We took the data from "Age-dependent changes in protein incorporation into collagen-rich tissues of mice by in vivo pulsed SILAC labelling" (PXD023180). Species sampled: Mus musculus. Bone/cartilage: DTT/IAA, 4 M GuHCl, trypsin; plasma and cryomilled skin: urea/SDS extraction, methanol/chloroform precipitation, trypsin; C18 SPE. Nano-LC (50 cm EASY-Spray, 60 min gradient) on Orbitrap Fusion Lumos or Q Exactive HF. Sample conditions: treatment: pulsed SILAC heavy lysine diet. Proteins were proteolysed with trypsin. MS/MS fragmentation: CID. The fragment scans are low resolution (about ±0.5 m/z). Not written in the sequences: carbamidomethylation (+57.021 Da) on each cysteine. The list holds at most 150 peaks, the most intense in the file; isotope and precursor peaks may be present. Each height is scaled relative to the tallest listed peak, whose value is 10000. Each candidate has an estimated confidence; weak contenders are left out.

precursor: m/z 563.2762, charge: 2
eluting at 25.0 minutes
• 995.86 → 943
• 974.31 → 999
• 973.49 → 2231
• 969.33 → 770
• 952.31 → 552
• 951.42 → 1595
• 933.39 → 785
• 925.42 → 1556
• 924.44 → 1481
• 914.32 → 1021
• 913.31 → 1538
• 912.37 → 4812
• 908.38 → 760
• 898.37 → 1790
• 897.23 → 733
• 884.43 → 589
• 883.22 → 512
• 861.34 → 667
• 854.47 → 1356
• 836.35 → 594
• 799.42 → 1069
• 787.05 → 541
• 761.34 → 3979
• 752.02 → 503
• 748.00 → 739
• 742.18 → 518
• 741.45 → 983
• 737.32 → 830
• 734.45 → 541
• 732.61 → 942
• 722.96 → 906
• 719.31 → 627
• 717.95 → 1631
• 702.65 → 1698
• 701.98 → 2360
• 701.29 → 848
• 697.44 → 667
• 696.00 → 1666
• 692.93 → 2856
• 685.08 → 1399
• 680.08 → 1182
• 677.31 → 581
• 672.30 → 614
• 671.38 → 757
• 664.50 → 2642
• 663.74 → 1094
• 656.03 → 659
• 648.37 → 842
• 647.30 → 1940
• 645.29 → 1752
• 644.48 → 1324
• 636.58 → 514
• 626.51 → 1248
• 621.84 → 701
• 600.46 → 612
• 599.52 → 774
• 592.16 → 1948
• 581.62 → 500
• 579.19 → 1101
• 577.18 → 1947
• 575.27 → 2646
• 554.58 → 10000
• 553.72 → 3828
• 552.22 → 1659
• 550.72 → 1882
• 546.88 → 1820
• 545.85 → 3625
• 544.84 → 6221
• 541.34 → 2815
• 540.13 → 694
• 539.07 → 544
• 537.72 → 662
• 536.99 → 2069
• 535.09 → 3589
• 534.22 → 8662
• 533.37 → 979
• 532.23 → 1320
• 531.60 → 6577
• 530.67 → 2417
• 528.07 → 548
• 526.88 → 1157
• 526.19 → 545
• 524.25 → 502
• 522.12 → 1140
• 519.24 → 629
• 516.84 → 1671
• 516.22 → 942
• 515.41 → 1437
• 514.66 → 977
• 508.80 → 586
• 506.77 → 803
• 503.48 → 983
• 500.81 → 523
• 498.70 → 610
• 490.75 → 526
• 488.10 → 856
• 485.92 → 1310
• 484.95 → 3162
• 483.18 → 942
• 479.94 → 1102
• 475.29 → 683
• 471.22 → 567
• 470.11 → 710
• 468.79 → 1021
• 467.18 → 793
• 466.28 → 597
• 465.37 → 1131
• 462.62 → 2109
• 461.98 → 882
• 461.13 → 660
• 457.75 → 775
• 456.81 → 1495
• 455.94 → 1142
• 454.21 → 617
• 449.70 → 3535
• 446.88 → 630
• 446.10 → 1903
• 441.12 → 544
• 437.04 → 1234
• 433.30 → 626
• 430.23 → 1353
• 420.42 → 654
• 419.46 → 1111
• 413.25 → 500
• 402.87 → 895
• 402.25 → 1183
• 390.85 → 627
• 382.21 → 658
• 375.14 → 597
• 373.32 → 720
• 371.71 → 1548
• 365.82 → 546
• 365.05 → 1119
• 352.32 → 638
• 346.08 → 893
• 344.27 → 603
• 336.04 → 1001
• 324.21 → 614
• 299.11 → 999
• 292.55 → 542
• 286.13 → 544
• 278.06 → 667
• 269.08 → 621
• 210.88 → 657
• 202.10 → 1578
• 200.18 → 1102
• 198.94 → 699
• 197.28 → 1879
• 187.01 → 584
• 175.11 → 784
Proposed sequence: SNYNLPM(ox)HK(+6) (highly likely) or SNYNLP(ox)MHK(+6) (less likely)
Modifications: oxidation on M7 and a heavy SILAC label on K9; Calculated monoisotopic mass: 1124.5380 Da; Matched intensity: 18%; Bond coverage: 6 of 8; Protein's organism: Mus musculus; Observed mass: 1124.538 Da; Residues whose order the peaks leave open: S1-N2, H8-K9
Peak identities for the first candidate:
437.04,y3
534.22,y4
647.30,y5
761.34,y6
924.44,y7
202.10,b2
365.05,b3
592.16,b5
836.35,b7
461.13,b4-H2O
554.58,precursor-H2O 2+
535.09,y4 isotope
648.37,y5 isotope